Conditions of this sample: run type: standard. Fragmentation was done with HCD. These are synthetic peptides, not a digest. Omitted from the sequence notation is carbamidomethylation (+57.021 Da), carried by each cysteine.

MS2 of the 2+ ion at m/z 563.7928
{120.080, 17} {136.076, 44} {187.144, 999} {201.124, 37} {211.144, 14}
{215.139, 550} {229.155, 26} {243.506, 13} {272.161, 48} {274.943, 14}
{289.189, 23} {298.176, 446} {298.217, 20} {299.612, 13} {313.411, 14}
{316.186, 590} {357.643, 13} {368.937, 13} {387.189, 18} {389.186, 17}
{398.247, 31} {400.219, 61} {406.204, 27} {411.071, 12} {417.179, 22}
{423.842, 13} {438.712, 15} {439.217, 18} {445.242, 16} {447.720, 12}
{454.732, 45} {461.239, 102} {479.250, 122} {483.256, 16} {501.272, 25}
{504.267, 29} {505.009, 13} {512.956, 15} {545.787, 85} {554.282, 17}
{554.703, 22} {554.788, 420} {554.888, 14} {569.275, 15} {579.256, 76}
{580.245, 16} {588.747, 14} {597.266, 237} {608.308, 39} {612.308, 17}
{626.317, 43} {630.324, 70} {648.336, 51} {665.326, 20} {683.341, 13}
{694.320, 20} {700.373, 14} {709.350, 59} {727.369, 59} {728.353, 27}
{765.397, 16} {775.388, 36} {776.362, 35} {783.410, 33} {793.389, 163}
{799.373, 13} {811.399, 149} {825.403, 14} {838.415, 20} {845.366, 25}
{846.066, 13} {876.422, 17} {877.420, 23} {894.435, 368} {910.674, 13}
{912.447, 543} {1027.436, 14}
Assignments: y3+ +PLS (316.186), y4+ +Y (479.250), y5+ +F (626.317), y6+ +T (727.369), y8+ +GQ (912.447), b2+ +TI (215.139), b3+ +G (272.161), b4+ +Q (400.219), b5+ +T (501.272), b6+ +F (648.336), b7+ +Y (811.399), y2-H2O+ (201.124), y3-H2O+ (298.176), y4-H2O+ (461.239), y5-H2O+ (608.308), y6-H2O+ (709.350), y8-H2O+ (894.435), b5-H2O+ (483.256), b6-H2O+ (630.324), b7-H2O+ (793.389), a2+ (187.144), precursor-H2O++ (554.788), int(PL) (211.144), imm(F) (120.080), imm(Y) (136.076)
Sequences that fit:
  TIGQTFYPLS: 99%
Modifications: none
Chemical formula: C53H79N11O16
Monoisotopic mass: 1125.5706 Da
Matched intensity: 79%
Bond coverage: 6 of 9
Measured neutral mass: 1125.571 Da
Residues the ladder does not order: T1-I2, P8-S10